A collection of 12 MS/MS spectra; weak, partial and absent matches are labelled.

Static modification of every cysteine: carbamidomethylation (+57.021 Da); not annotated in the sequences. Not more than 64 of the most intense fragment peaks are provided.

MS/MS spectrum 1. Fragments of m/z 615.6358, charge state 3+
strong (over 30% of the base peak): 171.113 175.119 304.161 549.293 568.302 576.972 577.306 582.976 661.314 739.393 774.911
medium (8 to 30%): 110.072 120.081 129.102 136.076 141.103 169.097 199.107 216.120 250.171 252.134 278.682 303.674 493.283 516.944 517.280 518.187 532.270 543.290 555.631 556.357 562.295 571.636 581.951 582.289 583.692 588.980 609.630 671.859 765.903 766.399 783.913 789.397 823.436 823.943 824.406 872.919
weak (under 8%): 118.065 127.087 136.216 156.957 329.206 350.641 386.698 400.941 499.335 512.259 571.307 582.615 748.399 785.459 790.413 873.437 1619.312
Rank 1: TPATKRS[Phospho]FSKEVEER
Certainty: uncertain
Not ruled out: TPATKRSFS[Phospho]KEVEER (outside chance); TPAT[Phospho]KRSFSKEVEER (outside chance)
Localization is not certain.
Protein match: Eukaryotic translation initiation factor 4 gamma 1 (EIF4G1, Q04637)
Peak identities (top candidate): imm F = 120.081 | int PA-CO = 141.103 | int PA = 169.097 | a2 = 171.113 | y1 = 175.119 | b2 = 199.107 | b3-H2O = 252.134 | y2 = 304.161 | y6-NH3²⁺ = 386.698 | y8²⁺ = 512.259 | y4 = 532.270 | y14³⁺ = 581.951 | y14³⁺ 13C = 582.289 | y14³⁺ 13C2 = 582.615 | prec-H3PO4³⁺ = 582.976 | prec-H2O³⁺ = 609.630 | y5 = 661.314 | y12-H3PO4²⁺ = 739.393 | y13-H3PO4²⁺ = 774.911 | y14-H3PO4²⁺ = 823.436 | y14-H3PO4²⁺ 13C = 823.943

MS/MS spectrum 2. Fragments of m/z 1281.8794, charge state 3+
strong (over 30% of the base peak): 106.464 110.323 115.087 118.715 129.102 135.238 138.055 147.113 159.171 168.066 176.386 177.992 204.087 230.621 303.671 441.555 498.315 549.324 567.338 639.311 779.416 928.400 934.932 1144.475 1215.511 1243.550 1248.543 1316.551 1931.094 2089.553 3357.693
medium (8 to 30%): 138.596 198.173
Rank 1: none found

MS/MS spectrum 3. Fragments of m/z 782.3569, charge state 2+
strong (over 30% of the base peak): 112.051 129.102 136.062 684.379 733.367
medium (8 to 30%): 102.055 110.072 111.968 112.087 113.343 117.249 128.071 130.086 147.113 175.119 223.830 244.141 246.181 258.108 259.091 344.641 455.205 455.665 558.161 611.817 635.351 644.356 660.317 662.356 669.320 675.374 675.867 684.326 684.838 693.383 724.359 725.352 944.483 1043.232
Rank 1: unidentified

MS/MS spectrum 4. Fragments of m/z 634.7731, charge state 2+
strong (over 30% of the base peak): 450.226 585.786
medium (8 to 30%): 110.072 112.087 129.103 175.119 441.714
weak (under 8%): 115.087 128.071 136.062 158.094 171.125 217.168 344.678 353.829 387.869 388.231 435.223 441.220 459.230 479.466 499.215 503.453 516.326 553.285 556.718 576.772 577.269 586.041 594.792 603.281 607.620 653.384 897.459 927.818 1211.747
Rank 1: no peptide assigned

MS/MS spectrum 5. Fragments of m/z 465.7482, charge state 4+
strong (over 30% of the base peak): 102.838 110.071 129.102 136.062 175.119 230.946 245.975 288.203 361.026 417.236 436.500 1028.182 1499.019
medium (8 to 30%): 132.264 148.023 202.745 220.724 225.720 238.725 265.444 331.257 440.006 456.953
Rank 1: not identified

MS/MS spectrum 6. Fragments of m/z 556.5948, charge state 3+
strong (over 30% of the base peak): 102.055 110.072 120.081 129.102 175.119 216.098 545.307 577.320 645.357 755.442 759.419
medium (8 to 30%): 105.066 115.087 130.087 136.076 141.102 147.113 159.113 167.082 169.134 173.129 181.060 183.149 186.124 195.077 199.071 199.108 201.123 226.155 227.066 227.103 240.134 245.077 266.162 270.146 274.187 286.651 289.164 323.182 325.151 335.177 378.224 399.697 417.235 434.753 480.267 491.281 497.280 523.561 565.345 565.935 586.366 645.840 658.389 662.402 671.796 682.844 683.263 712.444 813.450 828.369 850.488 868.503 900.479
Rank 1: no confident match

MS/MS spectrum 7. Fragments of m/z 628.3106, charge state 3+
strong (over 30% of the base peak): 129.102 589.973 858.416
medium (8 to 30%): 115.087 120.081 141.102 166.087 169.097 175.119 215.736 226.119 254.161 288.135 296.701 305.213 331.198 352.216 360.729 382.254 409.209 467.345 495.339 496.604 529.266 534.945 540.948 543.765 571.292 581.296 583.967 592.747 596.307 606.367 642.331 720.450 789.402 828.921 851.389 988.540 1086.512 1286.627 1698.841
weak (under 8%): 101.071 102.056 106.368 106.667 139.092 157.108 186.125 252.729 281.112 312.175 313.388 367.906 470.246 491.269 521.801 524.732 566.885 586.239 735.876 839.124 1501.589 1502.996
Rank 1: KSVLADQGKS[Phospho]FATASHR
Certainty: secure
Not ruled out: nothing close
Protein match: Bcl-2-associated transcription factor 1 (BCLAF1, Q9NYF8)
Peak identities: imm Q = 101.071 | imm F = 120.081 | y1-H2O = 157.108 | y1 = 175.119 | y2 = 312.175 | y4 = 470.246 | y5 = 571.292 | y6 = 642.331 | y14-H3PO4²⁺ = 735.876 | y7 = 789.402 | y16-H3PO4²⁺ = 828.921 | y8-H3PO4 = 858.416 | y12-H3PO4 = 1286.627

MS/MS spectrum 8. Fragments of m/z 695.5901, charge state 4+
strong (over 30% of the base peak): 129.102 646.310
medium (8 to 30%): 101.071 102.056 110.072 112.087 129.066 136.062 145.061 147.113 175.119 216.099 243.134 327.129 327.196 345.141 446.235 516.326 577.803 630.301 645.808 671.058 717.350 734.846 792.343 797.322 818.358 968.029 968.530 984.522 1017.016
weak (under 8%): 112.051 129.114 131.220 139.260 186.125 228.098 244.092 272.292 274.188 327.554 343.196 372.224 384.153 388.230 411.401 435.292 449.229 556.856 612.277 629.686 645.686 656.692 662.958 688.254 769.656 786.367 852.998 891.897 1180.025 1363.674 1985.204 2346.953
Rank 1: no reliable match

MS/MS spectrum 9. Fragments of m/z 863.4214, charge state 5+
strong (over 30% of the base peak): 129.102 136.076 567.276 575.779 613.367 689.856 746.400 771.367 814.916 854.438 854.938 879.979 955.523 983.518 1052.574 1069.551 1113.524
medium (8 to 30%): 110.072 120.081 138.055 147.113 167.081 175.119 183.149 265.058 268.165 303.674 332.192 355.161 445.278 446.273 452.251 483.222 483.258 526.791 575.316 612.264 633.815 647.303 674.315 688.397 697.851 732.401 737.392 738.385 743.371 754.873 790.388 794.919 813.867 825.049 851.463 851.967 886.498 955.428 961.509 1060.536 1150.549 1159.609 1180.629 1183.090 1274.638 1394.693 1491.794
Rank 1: no reliable match

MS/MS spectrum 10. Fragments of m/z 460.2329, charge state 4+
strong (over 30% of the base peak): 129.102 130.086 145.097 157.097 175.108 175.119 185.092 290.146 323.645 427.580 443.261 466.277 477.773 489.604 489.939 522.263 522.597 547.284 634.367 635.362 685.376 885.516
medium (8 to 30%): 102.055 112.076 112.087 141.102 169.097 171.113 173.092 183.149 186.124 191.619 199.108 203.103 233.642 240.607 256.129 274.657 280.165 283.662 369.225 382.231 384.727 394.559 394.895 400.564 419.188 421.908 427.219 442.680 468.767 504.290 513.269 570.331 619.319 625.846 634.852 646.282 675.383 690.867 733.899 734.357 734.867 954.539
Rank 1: TTAPTEGKS[Phospho]PLKKEDR
Certainty: secure
Not ruled out: nothing close
Protein match: RNA-binding protein 15 (RBM15, Q96T37)
Peak identities: imm E = 102.055 | imm R-NH3 = 112.087 | a2 = 175.108 | y1 = 175.119 | b2-H2O = 185.092 | b2 = 203.103 | b3-H2O = 256.129 | y2 = 290.146 | y3 = 419.188 | y7²⁺ = 443.261 | y8-H3PO4²⁺ = 477.773 | int PTEGK = 513.269 | y13³⁺ = 522.263 | y13³⁺ 13C = 522.597 | y4 = 547.284 | y10-H3PO4²⁺ = 570.331 | y10²⁺ = 619.319 | y11-H3PO4²⁺ = 634.852 | y11-H3PO4²⁺ 13C = 635.362 | y5 = 675.383 | y12-H3PO4²⁺ = 685.376 | y13-H3PO4²⁺ = 733.899 | y12²⁺ = 734.357 | y12²⁺ 13C = 734.867 | y7 = 885.516 | y8-H3PO4 = 954.539

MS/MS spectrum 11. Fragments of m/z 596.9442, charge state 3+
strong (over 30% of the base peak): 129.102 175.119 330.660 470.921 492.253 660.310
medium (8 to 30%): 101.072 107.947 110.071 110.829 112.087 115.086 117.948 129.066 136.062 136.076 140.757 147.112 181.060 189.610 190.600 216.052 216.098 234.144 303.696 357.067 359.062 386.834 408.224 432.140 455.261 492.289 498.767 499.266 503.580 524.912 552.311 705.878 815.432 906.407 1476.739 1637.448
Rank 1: no confident match

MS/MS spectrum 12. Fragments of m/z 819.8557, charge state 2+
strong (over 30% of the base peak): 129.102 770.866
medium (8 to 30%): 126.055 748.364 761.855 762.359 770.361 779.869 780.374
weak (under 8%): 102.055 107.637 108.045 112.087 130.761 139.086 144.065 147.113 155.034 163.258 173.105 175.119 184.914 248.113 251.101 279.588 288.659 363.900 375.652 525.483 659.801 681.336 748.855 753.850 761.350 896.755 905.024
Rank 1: unknown

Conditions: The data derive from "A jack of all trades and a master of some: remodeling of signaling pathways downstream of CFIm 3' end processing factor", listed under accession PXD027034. Sample: Homo sapiens. The study examines the signalling pathways downstream of the mammalian 3' end processing factor CFIm. Human cell lines with siRNA knockdown or stable overexpression of CFIm25 (NUDT21) or CFIm68 (CPSF6) were profiled by multi-omics, including TMT-labelled proteome and phosphoproteome analysis. These runs are phosphopeptide-enriched TMT pools that each combine several conditions. Mass spectrometer used: Q Exactive HF.